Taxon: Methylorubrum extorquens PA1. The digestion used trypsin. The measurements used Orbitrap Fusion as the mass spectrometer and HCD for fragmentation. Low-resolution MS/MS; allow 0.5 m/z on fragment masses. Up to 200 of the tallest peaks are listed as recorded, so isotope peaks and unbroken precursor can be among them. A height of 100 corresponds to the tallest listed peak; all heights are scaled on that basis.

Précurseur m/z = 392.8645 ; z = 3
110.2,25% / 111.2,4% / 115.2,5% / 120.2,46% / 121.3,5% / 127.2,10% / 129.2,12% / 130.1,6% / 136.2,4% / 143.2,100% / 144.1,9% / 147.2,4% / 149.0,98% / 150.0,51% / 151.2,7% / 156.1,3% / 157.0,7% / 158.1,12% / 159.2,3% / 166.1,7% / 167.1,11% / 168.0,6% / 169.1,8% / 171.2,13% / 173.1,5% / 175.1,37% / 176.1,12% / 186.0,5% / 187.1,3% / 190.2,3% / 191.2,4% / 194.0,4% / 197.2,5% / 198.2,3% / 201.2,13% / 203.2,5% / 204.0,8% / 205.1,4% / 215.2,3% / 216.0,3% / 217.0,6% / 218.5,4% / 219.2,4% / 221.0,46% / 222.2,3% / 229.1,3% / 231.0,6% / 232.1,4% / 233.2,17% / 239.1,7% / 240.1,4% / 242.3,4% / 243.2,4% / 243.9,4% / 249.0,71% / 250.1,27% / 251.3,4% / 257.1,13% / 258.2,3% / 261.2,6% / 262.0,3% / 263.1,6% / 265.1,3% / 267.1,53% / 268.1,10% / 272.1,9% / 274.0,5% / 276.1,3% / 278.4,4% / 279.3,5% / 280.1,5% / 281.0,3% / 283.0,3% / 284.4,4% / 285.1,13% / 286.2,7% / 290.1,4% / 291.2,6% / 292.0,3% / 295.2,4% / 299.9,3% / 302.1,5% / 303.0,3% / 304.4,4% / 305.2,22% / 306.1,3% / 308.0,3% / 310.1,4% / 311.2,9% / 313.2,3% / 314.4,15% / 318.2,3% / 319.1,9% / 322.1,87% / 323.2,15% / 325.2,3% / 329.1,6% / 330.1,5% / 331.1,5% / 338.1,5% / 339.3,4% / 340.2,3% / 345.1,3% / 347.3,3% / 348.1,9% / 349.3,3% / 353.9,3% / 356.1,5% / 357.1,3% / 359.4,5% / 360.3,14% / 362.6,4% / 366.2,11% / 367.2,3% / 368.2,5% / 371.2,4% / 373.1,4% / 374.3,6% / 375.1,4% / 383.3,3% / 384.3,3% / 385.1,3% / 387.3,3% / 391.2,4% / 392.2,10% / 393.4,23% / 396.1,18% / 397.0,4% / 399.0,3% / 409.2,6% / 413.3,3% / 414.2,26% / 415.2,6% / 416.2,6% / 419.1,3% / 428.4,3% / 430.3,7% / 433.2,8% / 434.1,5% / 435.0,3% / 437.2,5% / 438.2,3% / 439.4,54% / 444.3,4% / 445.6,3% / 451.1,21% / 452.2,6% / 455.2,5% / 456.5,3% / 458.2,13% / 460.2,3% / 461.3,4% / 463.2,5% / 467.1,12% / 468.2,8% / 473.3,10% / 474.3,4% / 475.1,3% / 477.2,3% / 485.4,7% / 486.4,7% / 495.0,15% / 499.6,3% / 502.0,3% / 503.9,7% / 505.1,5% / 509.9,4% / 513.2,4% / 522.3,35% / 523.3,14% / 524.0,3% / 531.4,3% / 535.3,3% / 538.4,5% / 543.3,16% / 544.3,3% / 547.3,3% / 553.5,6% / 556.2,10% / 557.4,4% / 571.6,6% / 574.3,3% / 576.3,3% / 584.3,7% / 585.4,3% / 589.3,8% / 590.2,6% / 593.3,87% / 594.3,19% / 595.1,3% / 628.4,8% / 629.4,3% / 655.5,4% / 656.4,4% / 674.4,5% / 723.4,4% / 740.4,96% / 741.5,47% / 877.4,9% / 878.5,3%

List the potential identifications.
AVEHFAAEFR
Posterior probability: 0.99

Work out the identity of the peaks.
120.2 is F immonium; 143.2 is a(2)+; 158.1 is y(1)-NH3+; 171.2 is b(2)+; 175.1 is y(1)+; 272.1 is a(3)+; 305.2 is y(2)-NH3+; 319.1 is b(6)-H2O++; 322.1 is y(2)+; 437.2 is b(4)+; 439.4 is y(7)++; 451.1 is y(3)+; 452.2 is y(3)+ M+1; 522.3 is y(4)+; 523.3 is y(4)+ M+1; 584.3 is b(5)+; 585.4 is b(5)+ M+1; 593.3 is y(5)+; 594.3 is y(5)+ M+1; 740.4 is y(6)+; 741.5 is y(6)+ M+1; 877.4 is y(7)+; 878.5 is y(7)+ M+1

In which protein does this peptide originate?
1-deoxy-D-xylulose 5-phosphate reductoisomerase (dxr, A0A2N9ASX5), residues 352 to 361.